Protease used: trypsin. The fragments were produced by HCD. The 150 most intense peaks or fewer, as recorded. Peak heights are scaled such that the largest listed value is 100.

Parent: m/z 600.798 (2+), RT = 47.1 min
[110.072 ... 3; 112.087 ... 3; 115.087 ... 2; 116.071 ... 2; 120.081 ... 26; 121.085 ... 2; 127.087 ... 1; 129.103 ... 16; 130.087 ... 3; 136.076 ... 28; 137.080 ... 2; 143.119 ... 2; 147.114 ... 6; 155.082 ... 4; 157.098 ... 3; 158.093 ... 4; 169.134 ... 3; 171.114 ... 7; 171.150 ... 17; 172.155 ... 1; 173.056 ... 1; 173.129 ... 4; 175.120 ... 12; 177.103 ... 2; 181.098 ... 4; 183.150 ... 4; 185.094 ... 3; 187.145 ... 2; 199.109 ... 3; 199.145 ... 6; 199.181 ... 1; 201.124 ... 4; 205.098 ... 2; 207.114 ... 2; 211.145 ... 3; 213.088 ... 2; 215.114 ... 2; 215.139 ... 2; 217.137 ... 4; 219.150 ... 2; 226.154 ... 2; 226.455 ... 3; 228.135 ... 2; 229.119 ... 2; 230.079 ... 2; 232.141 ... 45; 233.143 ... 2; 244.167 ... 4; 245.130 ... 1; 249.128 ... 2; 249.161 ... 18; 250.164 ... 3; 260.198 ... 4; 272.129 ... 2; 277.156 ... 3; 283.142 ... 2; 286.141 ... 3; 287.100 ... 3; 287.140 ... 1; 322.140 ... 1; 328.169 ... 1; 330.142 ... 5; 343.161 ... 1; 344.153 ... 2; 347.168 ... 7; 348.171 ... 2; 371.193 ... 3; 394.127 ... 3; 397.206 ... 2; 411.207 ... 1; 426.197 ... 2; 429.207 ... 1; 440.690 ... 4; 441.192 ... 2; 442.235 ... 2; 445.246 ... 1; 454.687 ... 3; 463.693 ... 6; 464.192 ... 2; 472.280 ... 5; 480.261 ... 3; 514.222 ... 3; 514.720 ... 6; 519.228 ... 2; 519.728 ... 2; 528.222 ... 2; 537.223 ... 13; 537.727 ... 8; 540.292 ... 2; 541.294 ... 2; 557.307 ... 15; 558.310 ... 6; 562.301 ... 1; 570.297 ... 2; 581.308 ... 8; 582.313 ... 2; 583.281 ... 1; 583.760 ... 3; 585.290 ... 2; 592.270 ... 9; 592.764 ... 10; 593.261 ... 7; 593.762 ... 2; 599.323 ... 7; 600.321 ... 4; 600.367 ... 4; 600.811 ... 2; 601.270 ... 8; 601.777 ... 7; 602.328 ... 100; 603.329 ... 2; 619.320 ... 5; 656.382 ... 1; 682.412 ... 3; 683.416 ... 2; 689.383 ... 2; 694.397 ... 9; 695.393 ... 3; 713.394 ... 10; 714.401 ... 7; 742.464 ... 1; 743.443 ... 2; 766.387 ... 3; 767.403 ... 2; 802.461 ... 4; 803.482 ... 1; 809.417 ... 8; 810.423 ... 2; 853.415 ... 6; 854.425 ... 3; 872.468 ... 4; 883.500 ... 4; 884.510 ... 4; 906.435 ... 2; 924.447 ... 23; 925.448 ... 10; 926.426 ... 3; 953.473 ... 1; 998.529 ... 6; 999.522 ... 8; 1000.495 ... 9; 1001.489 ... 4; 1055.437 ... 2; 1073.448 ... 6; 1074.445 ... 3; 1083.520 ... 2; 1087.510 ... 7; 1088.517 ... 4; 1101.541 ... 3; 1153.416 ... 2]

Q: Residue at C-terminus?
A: Arginine, i.e. R.

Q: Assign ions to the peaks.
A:
mz,ion
175.12,y1
480.26,y4
581.31,y5
694.40,y6
809.42,y7
924.45,y8
1087.51,y9
277.16,b2
158.09,y1-NH3
906.44,y8-H2O
249.16,a2
394.13,int. YDD
112.09,immonium R-NH3
120.08,immonium F
136.08,immonium Y
121.09,immonium F M+1
137.08,immonium Y M+1
250.16,a2 M+1
582.31,y5 M+1
810.42,y7 M+1
925.45,y8 M+1
1088.52,y9 M+1

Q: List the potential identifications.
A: LYDDLTTGFR - 98%

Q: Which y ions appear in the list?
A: y1, y4, y5, y6, y7, y8 and y9.